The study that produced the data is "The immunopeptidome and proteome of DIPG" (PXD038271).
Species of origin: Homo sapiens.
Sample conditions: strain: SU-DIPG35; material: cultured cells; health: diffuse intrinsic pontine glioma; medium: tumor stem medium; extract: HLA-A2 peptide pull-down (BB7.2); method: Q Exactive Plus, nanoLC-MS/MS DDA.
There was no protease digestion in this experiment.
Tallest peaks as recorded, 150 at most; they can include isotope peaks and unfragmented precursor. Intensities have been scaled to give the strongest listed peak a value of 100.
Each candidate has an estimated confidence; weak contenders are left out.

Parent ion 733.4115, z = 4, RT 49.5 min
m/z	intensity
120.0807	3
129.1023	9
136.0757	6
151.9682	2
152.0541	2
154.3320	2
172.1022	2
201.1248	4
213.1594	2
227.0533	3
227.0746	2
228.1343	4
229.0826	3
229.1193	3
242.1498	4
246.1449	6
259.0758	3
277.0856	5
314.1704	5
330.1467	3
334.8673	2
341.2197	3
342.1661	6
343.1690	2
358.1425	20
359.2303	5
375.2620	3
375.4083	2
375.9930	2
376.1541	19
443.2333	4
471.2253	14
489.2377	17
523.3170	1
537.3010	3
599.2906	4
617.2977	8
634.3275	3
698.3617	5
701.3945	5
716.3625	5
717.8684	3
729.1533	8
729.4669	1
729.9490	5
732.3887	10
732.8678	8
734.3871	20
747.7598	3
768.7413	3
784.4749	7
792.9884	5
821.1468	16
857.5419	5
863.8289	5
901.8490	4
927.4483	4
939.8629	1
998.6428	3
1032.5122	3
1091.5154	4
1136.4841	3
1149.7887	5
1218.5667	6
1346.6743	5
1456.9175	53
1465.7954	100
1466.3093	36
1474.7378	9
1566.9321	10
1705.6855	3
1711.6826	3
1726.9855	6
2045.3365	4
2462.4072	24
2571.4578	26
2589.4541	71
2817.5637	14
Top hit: (ac)-ADIQTERAYQKQPTIFQNKKRVLL
Confidence: 0.90
Formula: C131H216N38O38 | Calculated mass: 2929.6138 Da | Error: +1.1 ppm | Backbone bonds with an ion: 9 of 23 | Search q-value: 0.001 | Protein's organism: Homo sapiens | Precursor neutral mass: 2929.617 Da
Assigned peaks: 998.6428: y8 | 1456.9175: y12 | 792.9884: y13^2+ | 821.1468: y20^3+ | 2589.4541: y21 | 863.8289: y21^3+ | 2817.5637: y23 | 939.8629: y23^3+ | 229.0826: b2 | 342.1661: b3 | 927.4483: b8 | 1218.5667: b10 | 1346.6743: b11 | 1474.7378: b12 | 1566.9321: y13-18 | 784.4749: y13-17^2+ | 2571.4578: y21-18 | 314.1704: a3 | 729.1533: prec-17^4+ | 201.1248: DI-28 internal | 213.1594: VL internal | 229.1193: DI internal | 242.1498: IQ internal | 120.0807: imm F | 136.0757: imm Y | 343.1690: b3 M+1